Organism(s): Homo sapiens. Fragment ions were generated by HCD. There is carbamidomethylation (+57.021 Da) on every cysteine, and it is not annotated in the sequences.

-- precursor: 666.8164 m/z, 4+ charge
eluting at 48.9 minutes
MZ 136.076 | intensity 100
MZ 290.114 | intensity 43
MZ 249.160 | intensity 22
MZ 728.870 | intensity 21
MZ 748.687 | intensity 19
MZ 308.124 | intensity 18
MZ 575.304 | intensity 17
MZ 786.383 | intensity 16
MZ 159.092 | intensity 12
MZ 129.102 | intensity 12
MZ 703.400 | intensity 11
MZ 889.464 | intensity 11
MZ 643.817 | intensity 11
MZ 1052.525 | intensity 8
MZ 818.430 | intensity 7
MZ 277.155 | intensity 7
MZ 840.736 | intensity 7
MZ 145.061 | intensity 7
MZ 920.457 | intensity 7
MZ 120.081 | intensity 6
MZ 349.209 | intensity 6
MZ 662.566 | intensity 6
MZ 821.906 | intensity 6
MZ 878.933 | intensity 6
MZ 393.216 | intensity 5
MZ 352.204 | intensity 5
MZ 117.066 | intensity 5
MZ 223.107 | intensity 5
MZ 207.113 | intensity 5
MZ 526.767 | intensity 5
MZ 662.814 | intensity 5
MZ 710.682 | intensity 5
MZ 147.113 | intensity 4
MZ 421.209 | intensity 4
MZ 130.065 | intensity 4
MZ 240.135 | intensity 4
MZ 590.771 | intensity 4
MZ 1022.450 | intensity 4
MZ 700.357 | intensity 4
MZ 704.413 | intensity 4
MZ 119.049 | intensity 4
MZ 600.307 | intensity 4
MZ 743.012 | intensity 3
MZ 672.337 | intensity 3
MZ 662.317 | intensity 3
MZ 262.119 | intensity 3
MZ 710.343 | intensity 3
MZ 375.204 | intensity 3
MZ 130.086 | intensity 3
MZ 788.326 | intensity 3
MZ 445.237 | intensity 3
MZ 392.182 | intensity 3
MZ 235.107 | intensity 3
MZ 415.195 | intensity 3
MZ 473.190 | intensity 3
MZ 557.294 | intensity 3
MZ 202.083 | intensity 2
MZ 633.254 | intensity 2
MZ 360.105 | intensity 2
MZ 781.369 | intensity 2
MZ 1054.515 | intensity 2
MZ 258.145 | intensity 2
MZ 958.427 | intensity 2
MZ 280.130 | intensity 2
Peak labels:
117.066,a2
120.081,imm F
129.102,y1-H2O
130.086,y1-NH3
136.076,imm Y
145.061,b2
147.113,y1
159.092,imm W
207.113,int(SF-CO)
235.107,int(SF)
240.135,int(EK-H2O)
249.160,int(YL-CO)
258.145,int(EK)
277.155,int(YL)
280.130,a3
290.114,b3-H2O
308.124,b3
349.209,y3
352.204,y6 2+
360.105,int(DDE)
392.182,int(YLD)
393.216,a4
421.209,b4
445.237,y8 2+
473.190,int(LDDE)
526.767,y9 2+
557.294,y5-H2O
575.304,y5
600.307,y10 2+
633.254,b6-H2O
643.817,y11 2+
662.317,precursor-H2O 4+
662.566,precursor-NH3 4+
662.814,precursor-NH3 4+ M+1
700.357,y12 2+
703.400,y6
710.343,y18 3+
710.682,y18 3+ M+1
728.870,y13 2+
748.687,y19 3+
786.383,y20 3+
818.430,y7
821.906,y14 2+
840.736,y21 3+
878.933,y15 2+
889.464,y8
1022.450,b9
1052.525,y9
Candidate: GSYLDDEKNWGLSFYADKPETTK [almost certain]
Chemical formula: C120H174N28O41; Mass error: -1.0 ppm; Observed mass: 2663.236 Da; Residues whose order the peaks leave open: G1-S2, D6-K8, P19-E20